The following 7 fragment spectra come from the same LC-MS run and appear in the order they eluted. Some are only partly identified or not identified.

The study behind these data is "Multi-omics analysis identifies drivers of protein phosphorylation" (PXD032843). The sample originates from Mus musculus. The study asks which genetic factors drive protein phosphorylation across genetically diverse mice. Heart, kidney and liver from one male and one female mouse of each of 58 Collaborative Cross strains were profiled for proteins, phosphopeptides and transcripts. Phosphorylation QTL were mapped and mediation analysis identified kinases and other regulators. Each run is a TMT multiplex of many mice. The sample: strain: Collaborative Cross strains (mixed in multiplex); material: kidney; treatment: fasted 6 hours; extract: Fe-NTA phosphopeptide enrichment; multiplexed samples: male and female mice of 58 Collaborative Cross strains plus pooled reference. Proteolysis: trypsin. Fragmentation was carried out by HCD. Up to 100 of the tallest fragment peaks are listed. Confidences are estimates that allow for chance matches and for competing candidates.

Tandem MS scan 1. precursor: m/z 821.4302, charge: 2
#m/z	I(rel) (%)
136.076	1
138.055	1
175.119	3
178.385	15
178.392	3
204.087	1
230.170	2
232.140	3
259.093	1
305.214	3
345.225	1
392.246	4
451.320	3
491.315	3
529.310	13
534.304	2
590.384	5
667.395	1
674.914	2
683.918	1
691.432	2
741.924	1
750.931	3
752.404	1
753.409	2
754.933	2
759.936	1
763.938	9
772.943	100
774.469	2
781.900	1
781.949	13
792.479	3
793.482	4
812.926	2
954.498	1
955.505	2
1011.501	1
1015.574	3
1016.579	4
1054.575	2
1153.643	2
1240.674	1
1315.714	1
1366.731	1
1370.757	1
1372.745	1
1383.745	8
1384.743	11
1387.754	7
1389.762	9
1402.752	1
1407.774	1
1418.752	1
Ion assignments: 175.12 (y1 +R) | 232.14 (y2 +G) | 345.23 (y3 +L) | 529.31 (y5 +PS) | 392.25 (b1 +[TMTpro]-S) | 491.32 (b2 +V) | 590.38 (b3 +V) | 691.43 (b4 +T) | 792.48 (b5 +T) | 752.40 (y8-H3PO4) | 954.50 (y10-H3PO4) | 774.47 (b5-H2O) | 1015.57 (b8-H3PO4) | 305.21 (tag ion) | 793.48 (b5 isotope) | 1016.58 (b8-H3PO4 isotope)
Sequence: [TMTpro]-SVVTTPGS[Phospho]PSLGR
Assignment confidence: highly likely
Theoretical neutral mass: 1640.8459 Da | Bonds covered: 9 of 12 | Protein's organism: Mus musculus

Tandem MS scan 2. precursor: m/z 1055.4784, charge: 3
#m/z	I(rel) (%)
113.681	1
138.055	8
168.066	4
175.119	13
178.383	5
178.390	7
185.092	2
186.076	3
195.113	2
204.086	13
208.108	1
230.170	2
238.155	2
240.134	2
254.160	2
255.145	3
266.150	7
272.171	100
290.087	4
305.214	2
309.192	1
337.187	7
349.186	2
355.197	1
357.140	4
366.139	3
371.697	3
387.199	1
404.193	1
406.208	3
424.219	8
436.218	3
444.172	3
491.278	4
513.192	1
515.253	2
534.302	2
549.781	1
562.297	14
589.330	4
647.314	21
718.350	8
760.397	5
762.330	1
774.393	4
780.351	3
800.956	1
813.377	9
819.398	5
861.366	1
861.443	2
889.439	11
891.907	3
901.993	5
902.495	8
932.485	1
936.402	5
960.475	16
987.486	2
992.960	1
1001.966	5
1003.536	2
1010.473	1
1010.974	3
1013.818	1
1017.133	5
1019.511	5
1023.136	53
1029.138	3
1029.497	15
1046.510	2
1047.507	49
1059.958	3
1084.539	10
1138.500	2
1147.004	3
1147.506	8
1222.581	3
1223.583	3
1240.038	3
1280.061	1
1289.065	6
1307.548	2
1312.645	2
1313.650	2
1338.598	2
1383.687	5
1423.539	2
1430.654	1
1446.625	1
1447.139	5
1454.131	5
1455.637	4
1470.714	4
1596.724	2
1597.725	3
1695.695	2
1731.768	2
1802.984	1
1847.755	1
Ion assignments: 175.12 (y1 +R) | 272.17 (y2 +P) | 387.20 (y3 +D) | 647.31 (y5 +PY) | 718.35 (y6 +A) | 819.40 (y7 +T) | 987.49 (y9 +PA) | 1084.54 (y10 +P) | 1138.50 (y23 2+) | 562.30 (b2 +[TMTpro]-PC[Carbamidomethyl]) | 760.40 (b4 +PT) | 889.44 (b5 +E) | 960.48 (b6 +A) | 1047.51 (b7 +S) | 1312.65 (b10 +PPA) | 1383.69 (b11 +A) | 1470.71 (b12 +S) | 254.16 (y2-H2O) | 255.15 (y2-NH3) | 1596.72 (y16-H3PO4) | 1010.47 (y21-H3PO4 2+) | 1029.50 (b7-H2O) | 534.30 (a2) | 861.44 (a5) | 932.49 (a6) | 1019.51 (a7) | 185.09 (int(SP)) | 195.11 (int(PP)) | 240.13 (int(PAA)) | 266.15 (int(PPA)) | 337.19 (int(PPAA)) | 357.14 (int(PSGD)) | 424.22 (int(PPAAS)) | 444.17 (int(PSGDS)) | 305.21 (tag ion) | 1010.97 (y21-H3PO4 2+ isotope) | 1313.65 (b10 isotope) | 1597.73 (y16-H3PO4 isotope)
Sequence: [TMTpro]-PC[Carbamidomethyl]PTEASPPAASPSGDSS[Phospho]PPATAPYDPR
Assignment confidence: about even
Next best: [TMTpro]-PC[Carbamidomethyl]PTEASPPAASPS[Phospho]GDSSPPATAPYDPR - less likely; [TMTpro]-PC[Carbamidomethyl]PTEASPPAAS[Phospho]PSGDSSPPATAPYDPR - less likely; [TMTpro]-PC[Carbamidomethyl]PTEASPPAASPSGDS[Phospho]SPPATAPYDPR - less likely
Protein's organism: Mus musculus

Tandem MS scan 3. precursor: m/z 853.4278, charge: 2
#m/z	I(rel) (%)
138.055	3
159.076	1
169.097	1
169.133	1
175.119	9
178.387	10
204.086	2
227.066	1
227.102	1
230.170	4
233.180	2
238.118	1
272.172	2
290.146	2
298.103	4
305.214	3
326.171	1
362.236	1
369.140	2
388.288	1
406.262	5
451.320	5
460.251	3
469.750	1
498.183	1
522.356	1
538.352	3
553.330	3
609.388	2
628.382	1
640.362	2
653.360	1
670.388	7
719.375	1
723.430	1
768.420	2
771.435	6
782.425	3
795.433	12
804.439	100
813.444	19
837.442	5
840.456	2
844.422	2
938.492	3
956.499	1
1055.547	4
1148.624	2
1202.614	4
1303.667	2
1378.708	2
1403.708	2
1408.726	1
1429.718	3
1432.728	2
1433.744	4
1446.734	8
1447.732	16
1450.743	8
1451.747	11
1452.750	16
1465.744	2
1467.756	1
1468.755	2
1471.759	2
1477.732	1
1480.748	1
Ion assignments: 175.12 (y1 +R) | 290.15 (y2 +D) | 460.25 (y4 +GL) | 670.39 (y6 +PI) | 771.44 (y7 +T) | 406.26 (b1 +[TMTpro]-T) | 553.33 (b2 +F) | 640.36 (b3 +S) | 768.42 (b4 +Q) | 653.36 (y6-NH3) | 840.46 (y8-H3PO4) | 1055.55 (y10-H3PO4) | 1202.61 (y11-H3PO4) | 837.44 (b5-H3PO4) | 938.49 (b6-H3PO4) | 1148.62 (b8-H3PO4) | 804.44 (precursor-H3PO4 2+) | 844.42 (precursor-H2O 2+) | 305.21 (tag ion)
Sequence: [TMTpro]-TFSQS[Phospho]TPIGLDR
Assignment confidence: almost certain
Theoretical neutral mass: 1704.8409 Da | Bonds covered: 9 of 11 | Protein's organism: Mus musculus

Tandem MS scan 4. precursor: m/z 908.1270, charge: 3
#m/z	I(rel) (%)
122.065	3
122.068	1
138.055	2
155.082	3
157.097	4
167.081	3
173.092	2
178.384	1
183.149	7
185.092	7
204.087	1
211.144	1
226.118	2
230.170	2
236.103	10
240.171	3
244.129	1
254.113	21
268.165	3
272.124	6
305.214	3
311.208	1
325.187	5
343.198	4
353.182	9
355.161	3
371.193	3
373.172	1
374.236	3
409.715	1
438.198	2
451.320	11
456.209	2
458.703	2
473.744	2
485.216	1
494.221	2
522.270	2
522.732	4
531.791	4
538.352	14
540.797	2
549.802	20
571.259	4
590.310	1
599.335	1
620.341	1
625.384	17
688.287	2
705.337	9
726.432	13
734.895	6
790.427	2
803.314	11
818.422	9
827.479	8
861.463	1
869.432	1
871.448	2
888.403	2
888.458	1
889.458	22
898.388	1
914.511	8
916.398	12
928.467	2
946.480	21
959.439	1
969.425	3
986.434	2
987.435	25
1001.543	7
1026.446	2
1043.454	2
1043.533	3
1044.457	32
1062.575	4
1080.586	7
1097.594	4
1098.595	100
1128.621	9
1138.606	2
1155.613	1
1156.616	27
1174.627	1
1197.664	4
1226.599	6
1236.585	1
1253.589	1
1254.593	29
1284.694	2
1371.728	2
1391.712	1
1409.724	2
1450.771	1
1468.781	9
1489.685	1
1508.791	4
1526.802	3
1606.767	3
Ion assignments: 451.32 (y1 +K[TMTpro]) | 538.35 (y2 +S) | 625.38 (y3 +S) | 726.43 (y4 +T) | 827.48 (y5 +T) | 914.51 (y6 +S) | 1001.54 (y7 +S) | 1098.60 (y8 +P) | 549.80 (y8 2+) | 1197.66 (y9 +V) | 599.34 (y9 2+) | 1284.69 (y10 +S) | 1371.73 (y11 +S) | 1468.78 (y12 +P) | 734.90 (y12 2+) | 688.29 (b3 +[TMTpro]-S[Phospho]SE) | 803.31 (b4 +D) | 916.40 (b5 +L) | 987.44 (b6 +A) | 1044.46 (b7 +G) | 1254.59 (b9 +PL) | 1080.59 (y8-H2O) | 540.80 (y8-H2O 2+) | 1450.77 (y12-H2O) | 590.31 (b3-H3PO4) | 705.34 (b4-H3PO4) | 818.42 (b5-H3PO4) | 898.39 (b5-H2O) | 889.46 (b6-H3PO4) | 969.43 (b6-H2O) | 946.48 (b7-H3PO4) | 1026.45 (b7-H2O) | 1043.53 (b8-H3PO4) | 1156.62 (b9-H3PO4) | 1236.59 (b9-H2O) | 1526.80 (b13-H3PO4) | 1606.77 (b13-H2O) | 888.40 (a5) | 959.44 (a6) | 1226.60 (a9) | 155.08 (int(GP)) | 157.10 (int(PS-CO)) | 167.08 (int(PS-H2O)) | 183.15 (int(PL-CO)) | 185.09 (int(PS)) | 211.14 (int(PL)) | 226.12 (int(AGP)) | 254.11 (int(PSS-H2O)) | 268.17 (int(GPL)) | 272.12 (int(PSS)) | 371.19 (int(PSSV)) | 373.17 (int(PSST)) | 305.21 (tag ion)
Sequence: [TMTpro]-S[Phospho]SEDLAGPLPSSVPSSTTSSK[TMTpro]
Assignment confidence: more likely than not
Next best: [TMTpro]-SS[Phospho]EDLAGPLPSSVPSSTTSSK[TMTpro] - less likely
Protein's organism: Mus musculus

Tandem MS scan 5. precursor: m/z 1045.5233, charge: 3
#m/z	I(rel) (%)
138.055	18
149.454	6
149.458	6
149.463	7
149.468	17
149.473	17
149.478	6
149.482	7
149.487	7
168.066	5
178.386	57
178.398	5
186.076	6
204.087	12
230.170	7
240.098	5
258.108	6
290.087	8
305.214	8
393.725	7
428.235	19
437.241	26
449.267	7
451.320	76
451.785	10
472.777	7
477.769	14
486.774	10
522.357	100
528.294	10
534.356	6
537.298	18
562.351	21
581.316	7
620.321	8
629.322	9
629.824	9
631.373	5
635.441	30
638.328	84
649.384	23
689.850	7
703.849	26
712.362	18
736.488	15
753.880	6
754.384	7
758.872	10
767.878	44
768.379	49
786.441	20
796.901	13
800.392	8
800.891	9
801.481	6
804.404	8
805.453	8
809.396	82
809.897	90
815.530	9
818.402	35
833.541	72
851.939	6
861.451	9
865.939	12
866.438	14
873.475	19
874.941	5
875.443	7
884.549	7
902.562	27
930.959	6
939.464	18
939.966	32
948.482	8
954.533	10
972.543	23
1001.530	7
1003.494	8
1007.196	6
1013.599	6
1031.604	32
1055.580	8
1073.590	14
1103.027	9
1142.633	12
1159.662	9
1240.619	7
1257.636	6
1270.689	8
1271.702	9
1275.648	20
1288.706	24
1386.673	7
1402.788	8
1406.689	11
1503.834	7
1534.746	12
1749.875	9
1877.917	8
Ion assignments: 451.32 (y1 +K[TMTpro]) | 522.36 (y2 +A) | 635.44 (y3 +L) | 736.49 (y4 +T) | 833.54 (y5 +P) | 1257.64 (y8 +QES[Phospho]) | 629.32 (y8 2+) | 1386.67 (y9 +E) | 449.27 (b2 +[TMTpro]-SG) | 562.35 (b3 +I) | 649.38 (b4 +S) | 786.44 (b5 +H) | 393.73 (b5 2+) | 873.48 (b6 +S) | 437.24 (b6 2+) | 972.54 (b7 +V) | 486.77 (b7 2+) | 1073.59 (b8 +T) | 537.30 (b8 2+) | 1275.65 (b10 +SD) | 638.33 (b10 2+) | 1406.69 (b11 +M) | 703.85 (b11 2+) | 1534.75 (b12 +Q) | 767.88 (b12 2+) | 818.40 (b13 2+ +T) | 874.94 (b14 2+ +I) | 1877.92 (b15 +E) | 939.46 (b15 2+) | 1003.49 (b16 2+ +Q) | 815.53 (y5-H2O) | 902.56 (y6-H3PO4) | 451.79 (y6-H3PO4 2+) | 1031.60 (y7-H3PO4) | 1159.66 (y8-H3PO4) | 1240.62 (y8-NH3) | 620.32 (y8-H2O 2+) | 1288.71 (y9-H3PO4) | 631.37 (b4-H2O) | 428.24 (b6-H2O 2+) | 954.53 (b7-H2O) | 477.77 (b7-H2O 2+) | 1055.58 (b8-H2O) | 528.29 (b8-H2O 2+) | 758.87 (b12-H2O 2+) | 809.40 (b13-H2O 2+) | 865.94 (b14-H2O 2+) | 866.44 (b14-NH3 2+) | 930.96 (b15-NH3 2+) | 534.36 (a3) | 240.10 (int(EQ-H2O)) | 258.11 (int(EQ)) | 305.21 (tag ion) | 629.82 (y8 2+ isotope) | 768.38 (b12 2+ isotope) | 809.90 (b13-H2O 2+ isotope) | 875.44 (b14 2+ isotope) | 939.97 (b15 2+ isotope)
Sequence: [TMTpro]-SGISHSVTSDMQTIEQES[Phospho]PTLAK[TMTpro]
Assignment confidence: almost certain
Theoretical neutral mass: 3133.5500 Da | Bonds covered: 19 of 22 | Protein's organism: Mus musculus

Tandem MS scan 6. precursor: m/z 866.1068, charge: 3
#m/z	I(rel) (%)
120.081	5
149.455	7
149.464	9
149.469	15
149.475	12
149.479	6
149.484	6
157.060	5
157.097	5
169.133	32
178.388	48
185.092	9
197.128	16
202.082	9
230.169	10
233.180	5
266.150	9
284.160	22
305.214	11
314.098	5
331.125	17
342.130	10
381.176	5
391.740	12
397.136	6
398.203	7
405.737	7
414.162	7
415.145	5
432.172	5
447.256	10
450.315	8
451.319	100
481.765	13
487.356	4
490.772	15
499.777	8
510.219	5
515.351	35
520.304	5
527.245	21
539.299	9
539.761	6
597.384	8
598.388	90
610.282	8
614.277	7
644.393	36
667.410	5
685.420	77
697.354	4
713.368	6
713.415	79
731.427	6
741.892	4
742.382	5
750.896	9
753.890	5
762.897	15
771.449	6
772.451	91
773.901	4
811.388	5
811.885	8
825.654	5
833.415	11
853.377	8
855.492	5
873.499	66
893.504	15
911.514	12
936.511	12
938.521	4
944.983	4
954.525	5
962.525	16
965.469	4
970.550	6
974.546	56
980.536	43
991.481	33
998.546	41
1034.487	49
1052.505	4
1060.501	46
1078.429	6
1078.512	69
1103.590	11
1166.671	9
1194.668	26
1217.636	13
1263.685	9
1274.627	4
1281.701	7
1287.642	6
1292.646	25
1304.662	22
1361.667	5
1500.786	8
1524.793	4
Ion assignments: 451.32 (y1 +K[TMTpro]) | 598.39 (y2 +F) | 685.42 (y3 +S) | 772.45 (y4 +S) | 873.50 (y5 +T) | 974.55 (y6 +T) | 1103.59 (y7 +E) | 1217.64 (y8 +N) | 1304.66 (y9 +S) | 1500.79 (y11 +PV) | 750.90 (y11 2+) | 515.35 (b2 +[TMTpro]-PL) | 644.39 (b3 +E) | 811.39 (b4 +S[Phospho]) | 1292.65 (b9) | 667.41 (y3-H2O) | 855.49 (y5-H2O) | 1287.64 (y9-NH3) | 741.89 (y11-H2O 2+) | 742.38 (y11-NH3 2+) | 713.42 (b4-H3PO4) | 911.51 (b6-H3PO4) | 991.48 (b6-H2O) | 998.55 (b7-H3PO4) | 1078.51 (b7-H2O) | 1194.67 (b9-H3PO4) | 1274.63 (b9-H2O) | 1281.70 (b10-H3PO4) | 1361.67 (b10-H2O) | 1524.79 (b12-H3PO4) | 487.36 (a2) | 157.10 (int(SP-CO)) | 169.13 (int(PV-CO)) | 185.09 (int(SP)) | 197.13 (int(PV)) | 202.08 (int(SN)) | 266.15 (int(SPV-H2O)) | 284.16 (int(SPV)) | 331.13 (int(SNE)) | 398.20 (int(PVSN)) | 432.17 (int(SNET)) | 527.25 (int(PVSNE)) | 120.08 (F immonium) | 305.21 (tag ion)
Sequence: [TMTpro]-PLES[Phospho]PTSPVSNETTSSFK[TMTpro]
Assignment confidence: almost certain
Theoretical neutral mass: 2595.2966 Da | Bonds covered: 13 of 17 | Protein's organism: Mus musculus

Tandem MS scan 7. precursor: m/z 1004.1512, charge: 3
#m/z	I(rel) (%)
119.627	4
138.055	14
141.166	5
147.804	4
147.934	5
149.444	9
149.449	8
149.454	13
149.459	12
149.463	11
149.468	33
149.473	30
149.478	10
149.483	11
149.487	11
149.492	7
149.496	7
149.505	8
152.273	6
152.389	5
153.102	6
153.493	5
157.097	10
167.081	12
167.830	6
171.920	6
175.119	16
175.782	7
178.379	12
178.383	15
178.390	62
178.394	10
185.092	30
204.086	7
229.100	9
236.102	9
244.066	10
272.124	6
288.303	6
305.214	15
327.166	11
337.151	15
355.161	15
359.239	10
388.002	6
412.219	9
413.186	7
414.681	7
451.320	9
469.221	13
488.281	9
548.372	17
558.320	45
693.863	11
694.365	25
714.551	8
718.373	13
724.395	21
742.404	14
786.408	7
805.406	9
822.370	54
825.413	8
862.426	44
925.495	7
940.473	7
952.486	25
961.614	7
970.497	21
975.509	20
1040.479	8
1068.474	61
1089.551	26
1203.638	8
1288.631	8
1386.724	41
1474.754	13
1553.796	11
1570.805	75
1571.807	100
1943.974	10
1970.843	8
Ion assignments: 175.12 (y1 +R) | 359.24 (y3 +AI) | 488.28 (y4 +E) | 718.37 (y6 +TE) | 805.41 (y7 +S) | 862.43 (y8 +G) | 975.51 (y9 +L) | 1089.55 (y10 +N) | 1386.72 (y13 +PSL) | 693.86 (y13 2+) | 1570.81 (y15 +PS) | 1068.47 (b7) | 558.32 (b3-H3PO4) | 742.40 (b5-H3PO4) | 822.37 (b5-H2O) | 970.50 (b7-H3PO4) | 1040.48 (a7) | 272.12 (int(PSS)) | 412.22 (int(PSLN)) | 413.19 (int(PSPM)) | 305.21 (tag ion) | 1571.81 (y15 isotope)
Sequence: [TMTpro]-PSS[Phospho]PSPMPSSTPSPSLNLGSTEEAIR
Assignment confidence: more likely than not
Next best: [TMTpro]-PS[Phospho]SPSPMPSSTPSPSLNLGSTEEAIR - less likely; [TMTpro]-PSSPS[Phospho]PMPSSTPSPSLNLGSTEEAIR - less likely
Protein's organism: Mus musculus